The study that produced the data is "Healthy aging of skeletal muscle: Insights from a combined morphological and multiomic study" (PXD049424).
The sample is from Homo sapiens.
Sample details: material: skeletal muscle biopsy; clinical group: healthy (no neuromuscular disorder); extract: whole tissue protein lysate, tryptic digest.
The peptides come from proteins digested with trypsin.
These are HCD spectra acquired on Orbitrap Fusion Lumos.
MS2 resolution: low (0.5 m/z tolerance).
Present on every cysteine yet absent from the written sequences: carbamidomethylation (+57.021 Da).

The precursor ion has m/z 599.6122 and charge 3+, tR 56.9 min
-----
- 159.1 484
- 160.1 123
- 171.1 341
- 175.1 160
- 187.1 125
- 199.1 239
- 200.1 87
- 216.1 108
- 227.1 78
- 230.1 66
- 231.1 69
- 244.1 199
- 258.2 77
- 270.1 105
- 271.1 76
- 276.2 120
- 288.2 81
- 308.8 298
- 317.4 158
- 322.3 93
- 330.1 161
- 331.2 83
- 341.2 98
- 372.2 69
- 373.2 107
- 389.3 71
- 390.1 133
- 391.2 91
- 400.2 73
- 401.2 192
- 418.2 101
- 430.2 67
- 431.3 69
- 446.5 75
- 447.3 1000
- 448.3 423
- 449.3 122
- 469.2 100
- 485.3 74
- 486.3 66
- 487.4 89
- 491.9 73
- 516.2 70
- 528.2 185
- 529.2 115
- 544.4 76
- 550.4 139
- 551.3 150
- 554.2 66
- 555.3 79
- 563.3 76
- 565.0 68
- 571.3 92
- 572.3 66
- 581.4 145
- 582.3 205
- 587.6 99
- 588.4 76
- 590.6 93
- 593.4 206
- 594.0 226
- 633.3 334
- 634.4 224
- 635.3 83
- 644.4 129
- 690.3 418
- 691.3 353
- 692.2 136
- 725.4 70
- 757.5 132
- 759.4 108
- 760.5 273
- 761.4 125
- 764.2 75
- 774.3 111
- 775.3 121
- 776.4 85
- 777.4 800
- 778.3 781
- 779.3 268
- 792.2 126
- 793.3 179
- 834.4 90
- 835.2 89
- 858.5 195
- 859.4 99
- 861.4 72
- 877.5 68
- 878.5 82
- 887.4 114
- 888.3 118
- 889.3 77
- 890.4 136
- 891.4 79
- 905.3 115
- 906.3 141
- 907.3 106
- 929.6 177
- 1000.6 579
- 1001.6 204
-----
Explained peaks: 175.1 is y1 +R | 691.3 is y7 | 778.3 is y8 +S | 418.2 is y9++ +G | 777.4 is y17++ | 244.1 is b2 +SR | 593.4 is b5 +TM[+15.9949]T | 690.3 is b6 +P | 582.3 is b13++ | 227.1 is b2-NH3 | 216.1 is a2 | 692.2 is y7 isotope | 779.3 is y8 isotope
Candidates, best first: {"SRTM[+15.9949]TPAGGSGSGLSDSGR": 0.99}
Modified residues: oxidation on M4
Chemical formula: C68H117N25O30S
Theoretical neutral mass: 1795.8119 Da
Error: +1.6 ppm
Bond coverage: 8 of 18
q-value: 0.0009
Precursor neutral mass: 1795.815 Da
Residues the ladder does not order: S1-R2, T3-T5, A7-S10, L14-G18